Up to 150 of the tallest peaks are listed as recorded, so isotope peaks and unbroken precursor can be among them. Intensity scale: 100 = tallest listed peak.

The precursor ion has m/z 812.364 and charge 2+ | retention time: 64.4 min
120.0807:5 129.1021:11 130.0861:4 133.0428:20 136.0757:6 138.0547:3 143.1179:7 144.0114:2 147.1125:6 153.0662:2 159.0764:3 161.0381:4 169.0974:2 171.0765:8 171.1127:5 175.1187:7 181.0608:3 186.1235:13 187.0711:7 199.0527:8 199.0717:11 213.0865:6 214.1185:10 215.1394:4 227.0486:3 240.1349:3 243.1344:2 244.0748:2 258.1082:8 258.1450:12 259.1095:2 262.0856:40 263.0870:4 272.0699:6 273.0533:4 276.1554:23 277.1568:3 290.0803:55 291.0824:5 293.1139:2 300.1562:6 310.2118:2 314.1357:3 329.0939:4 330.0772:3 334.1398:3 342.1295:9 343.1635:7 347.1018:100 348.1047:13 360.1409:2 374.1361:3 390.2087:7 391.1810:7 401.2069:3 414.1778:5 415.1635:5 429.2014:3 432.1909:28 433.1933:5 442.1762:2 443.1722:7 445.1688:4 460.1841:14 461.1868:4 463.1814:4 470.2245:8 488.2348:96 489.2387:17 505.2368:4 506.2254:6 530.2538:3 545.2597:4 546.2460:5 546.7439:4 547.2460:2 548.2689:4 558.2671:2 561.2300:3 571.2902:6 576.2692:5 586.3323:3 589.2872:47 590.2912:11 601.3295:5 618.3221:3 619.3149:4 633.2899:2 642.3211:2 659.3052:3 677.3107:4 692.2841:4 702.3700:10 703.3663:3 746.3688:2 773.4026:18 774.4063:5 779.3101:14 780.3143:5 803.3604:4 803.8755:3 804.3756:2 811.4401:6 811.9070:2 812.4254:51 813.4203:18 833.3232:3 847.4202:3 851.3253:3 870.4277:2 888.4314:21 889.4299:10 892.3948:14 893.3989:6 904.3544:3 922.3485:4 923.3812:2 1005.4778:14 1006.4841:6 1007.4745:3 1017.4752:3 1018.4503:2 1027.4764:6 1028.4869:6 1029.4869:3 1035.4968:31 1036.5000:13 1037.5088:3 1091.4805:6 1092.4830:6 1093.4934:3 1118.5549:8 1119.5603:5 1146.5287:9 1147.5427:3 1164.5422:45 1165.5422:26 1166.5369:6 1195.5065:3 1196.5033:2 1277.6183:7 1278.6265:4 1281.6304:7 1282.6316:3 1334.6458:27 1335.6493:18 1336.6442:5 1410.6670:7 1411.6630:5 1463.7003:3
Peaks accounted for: 147.1125 -> y1 +K, 276.1554 -> y2 +E, 391.1810 -> y3 +D, 488.2348 -> y4 +P, 589.2872 -> y5 +T, 702.3700 -> y6 +I, 773.4026 -> y7 +A, 888.4314 -> y8 +D, 1035.4968 -> y9 +F, 1164.5422 -> y10 +E, 1277.6183 -> y11 +I, 1334.6458 -> y12 +G, 1463.7003 -> y13 +E, 290.0803 -> b2 +C(+57.02)E, 347.1018 -> b3 +G, 460.1841 -> b4 +I, 851.3253 -> b7 +EFD, 129.1021 -> y1-18, 130.0861 -> y1-17, 258.1450 -> y2-18, 470.2245 -> y4-18, 870.4277 -> y8-18, 1146.5287 -> y10-18, 272.0699 -> b2-18, 329.0939 -> b3-18, 442.1762 -> b4-18, 904.3544 -> b8-18, 133.0428 -> a1, 262.0856 -> a2, 432.1909 -> a4, 803.3604 -> p-18(2+), 143.1179 -> int. GI-28, 159.0764 -> int. EG-28, 171.1127 -> int. GI, 187.0711 -> int. EG, 213.0865 -> int. PD, 215.1394 -> int. IT, 243.1344 -> int. IE, 300.1562 -> int. EGI, 314.1357 -> int. TPD, 334.1398 -> int. FDA, 342.1295 -> int. PDE, 463.1814 -> int. EFDA, 120.0807 -> imm. F, 263.0870 -> a2 isotope, 277.1568 -> y2 isotope, 291.0824 -> b2 isotope, 348.1047 -> b3 isotope, 433.1933 -> a4 isotope, 461.1868 -> b4 isotope, 489.2387 -> y4 isotope, 590.2912 -> y5 isotope, 774.4063 -> y7 isotope, 889.4299 -> y8 isotope, 1036.5000 -> y9 isotope, 1037.5088 -> y9 2nd isotope, 1165.5422 -> y10 isotope, 1166.5369 -> y10 2nd isotope, 1278.6265 -> y11 isotope, 1335.6493 -> y12 isotope, 1336.6442 -> y12 2nd isotope
First choice: C(+57.02)EGIEFDAITPDEK
Posterior probability: 0.99
Molecular formula: C69H106N16O27S
Monoisotopic mass: 1622.7134 Da
Explained intensity: 65%
Bonds covered: 13 of 13
Precursor neutral mass: 1622.713 Da
Likely also present: NVEYLLLSNNEC(+57.02)R, charge 2, m/z 812.39; its peaks: 175.1187 -> y1, 214.1185 -> b2, 343.1635 -> b3, 506.2254 -> b4, 779.3101 -> y6, 892.3948 -> y7, 1005.4778 -> y8, 1118.5549 -> y9, 1281.6304 -> y10, 1410.6670 -> y11

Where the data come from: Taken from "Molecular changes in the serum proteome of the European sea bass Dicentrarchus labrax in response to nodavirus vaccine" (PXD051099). Sample organism: Dicentrarchus labrax. Recorded for this sample: material: blood serum. Digestion: trypsin. For these measurements the instrument was Orbitrap Exploris 480.